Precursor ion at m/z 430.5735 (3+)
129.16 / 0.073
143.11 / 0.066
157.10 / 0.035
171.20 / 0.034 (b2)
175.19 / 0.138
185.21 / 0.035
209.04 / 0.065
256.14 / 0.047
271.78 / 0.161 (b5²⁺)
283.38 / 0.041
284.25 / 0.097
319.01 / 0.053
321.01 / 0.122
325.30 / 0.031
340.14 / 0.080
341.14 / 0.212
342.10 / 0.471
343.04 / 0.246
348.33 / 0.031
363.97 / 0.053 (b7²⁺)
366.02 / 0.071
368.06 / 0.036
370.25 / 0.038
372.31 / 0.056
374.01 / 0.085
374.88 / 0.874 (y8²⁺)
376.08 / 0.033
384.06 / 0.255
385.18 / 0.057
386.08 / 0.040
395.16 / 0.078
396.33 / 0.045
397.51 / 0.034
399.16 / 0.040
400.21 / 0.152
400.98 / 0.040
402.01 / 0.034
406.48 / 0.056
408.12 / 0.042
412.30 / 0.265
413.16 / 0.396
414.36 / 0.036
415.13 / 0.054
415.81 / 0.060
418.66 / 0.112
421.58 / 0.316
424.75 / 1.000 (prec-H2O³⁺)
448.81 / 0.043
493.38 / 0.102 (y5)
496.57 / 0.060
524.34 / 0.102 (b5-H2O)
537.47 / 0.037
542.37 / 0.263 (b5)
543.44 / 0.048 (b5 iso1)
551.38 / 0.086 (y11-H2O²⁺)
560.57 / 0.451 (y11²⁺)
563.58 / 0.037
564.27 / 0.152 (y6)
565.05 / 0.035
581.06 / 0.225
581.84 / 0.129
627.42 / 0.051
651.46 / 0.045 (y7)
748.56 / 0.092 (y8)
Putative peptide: AVKKDPSASATSK (high)
Elemental formula: C54H96N16O20
Error: -0.0 ppm
Share of listed intensity explained: 41%
Bonds covered: 5 of 12
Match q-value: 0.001
Order taken from the database: A1-V2, K3-D5, S9-K13

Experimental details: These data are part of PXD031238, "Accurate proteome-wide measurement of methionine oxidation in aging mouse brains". The material is from Mus musculus. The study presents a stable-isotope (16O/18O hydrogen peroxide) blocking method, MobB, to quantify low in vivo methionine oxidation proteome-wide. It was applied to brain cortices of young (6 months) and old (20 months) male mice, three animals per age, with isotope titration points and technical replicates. Experimental condition: strain: C57BL/6; material: brain cortex. Digestion protease: trypsin. Precursors were fragmented using CID; instrument: Orbitrap Fusion Lumos. Expect fragment mass errors of up to 0.5 m/z.